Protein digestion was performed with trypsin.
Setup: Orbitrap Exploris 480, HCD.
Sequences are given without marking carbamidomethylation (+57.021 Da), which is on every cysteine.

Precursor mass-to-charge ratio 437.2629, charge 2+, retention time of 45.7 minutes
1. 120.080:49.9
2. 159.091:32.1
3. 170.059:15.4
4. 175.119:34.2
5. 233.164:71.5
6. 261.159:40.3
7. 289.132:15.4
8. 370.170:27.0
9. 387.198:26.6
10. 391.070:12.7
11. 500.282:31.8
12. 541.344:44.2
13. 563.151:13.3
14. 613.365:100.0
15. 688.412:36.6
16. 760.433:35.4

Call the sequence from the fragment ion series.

The precursor appears at m/z 437.2629 with charge 2+; its neutral mass is 872.511 Da.

y ladder, read from the C-terminal end, beginning with water plus a proton (19.018):
y1 175.119: +156.101 = R
y3 387.198: +212.079 = a gap that fits D + P (order open)
y4 500.282: +113.084 = L/I
y5 613.365: +113.083 = L/I
y6 760.433: +147.068 = F
MH+ minus the last y ion: 113.09 = L/I

These singly charged ions give only part of the sequence: LFLL[gap 212.079]R. Leu and Ile weigh the same, so both are written L.

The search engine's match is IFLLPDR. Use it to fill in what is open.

- PD: calculated 212.080, observed 212.079
The whole peptide comes to 872.512 Da, against 872.511 measured.

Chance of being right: 99%
Assigned peaks:
613.365 → y5
233.164 → a2
120.080 → F immonium
261.159 → b2
760.433 → y6
175.119 → y1
500.282 → y4
370.170 → y3-NH3
387.198 → y3